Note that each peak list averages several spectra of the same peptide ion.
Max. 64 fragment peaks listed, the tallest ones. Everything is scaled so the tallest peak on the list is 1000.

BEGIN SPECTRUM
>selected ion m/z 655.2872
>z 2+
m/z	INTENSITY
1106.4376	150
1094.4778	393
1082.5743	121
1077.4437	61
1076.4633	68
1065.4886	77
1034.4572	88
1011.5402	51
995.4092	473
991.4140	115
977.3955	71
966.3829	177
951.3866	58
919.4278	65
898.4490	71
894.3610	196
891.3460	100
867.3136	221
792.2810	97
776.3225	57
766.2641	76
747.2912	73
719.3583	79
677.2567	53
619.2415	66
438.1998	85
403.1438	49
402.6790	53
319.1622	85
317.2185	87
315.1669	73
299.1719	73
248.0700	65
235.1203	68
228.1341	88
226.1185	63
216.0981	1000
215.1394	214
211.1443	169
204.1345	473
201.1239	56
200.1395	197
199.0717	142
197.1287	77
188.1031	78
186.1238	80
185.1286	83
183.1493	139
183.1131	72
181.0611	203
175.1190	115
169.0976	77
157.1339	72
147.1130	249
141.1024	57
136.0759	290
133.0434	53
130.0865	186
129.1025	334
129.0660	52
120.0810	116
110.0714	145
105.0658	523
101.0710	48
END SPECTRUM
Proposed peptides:
  SQVTFQYDDGK with a sodium ion in place of a proton (+21.982 Da) (unlocalised)	0.99
From protein: S-adenosylmethionine synthase (metK, P0A817)
Protein positions: 167-177
Taxon: Escherichia coli
Fragment assignments: 101.0710 is immonium Q; 120.0810 is immonium F; 129.1025 is y1-18; 130.0865 is y1-17; 136.0759 is immonium Y; 147.1130 is y1; 183.1131 is int VT-18; 186.1238 is y2-18; 188.1031 is a2; 199.0717 is b2-17; 200.1395 is int QV-28; 201.1239 is int VT; 204.1345 is y2; 216.0981 is b2; 228.1341 is int QV; 315.1669 is b3; 319.1622 is y3; 747.2912 is y6; 894.3610 is y7; 977.3955 is y8-18; 991.4140 is b8; 995.4092 is y8; 1076.4633 is y9-18; 1077.4437 is y9-17; 1094.4778 is y9; 1106.4376 is b9

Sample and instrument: The material is from Escherichia coli. Fragmentation method: HCD.